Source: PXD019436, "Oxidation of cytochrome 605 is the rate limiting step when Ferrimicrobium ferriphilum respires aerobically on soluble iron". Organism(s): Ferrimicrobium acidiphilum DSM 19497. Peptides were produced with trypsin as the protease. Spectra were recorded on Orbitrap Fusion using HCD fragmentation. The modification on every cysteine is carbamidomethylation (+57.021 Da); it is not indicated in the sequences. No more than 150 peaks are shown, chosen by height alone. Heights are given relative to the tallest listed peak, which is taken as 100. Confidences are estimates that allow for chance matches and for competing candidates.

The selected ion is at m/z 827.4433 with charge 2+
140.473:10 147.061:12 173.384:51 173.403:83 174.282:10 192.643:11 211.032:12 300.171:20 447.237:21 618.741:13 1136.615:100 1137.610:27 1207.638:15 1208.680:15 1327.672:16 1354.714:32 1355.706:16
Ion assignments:
y(10)+	1136.615
y(11)+	1207.638
y(12)+	1354.714
b(2)+	300.171
b(3)+	447.237
y(10)+ M+1	1137.610
y(12)+ M+1	1355.706
Call: WLFAPFDAAAILYR
Posterior probability: 0.60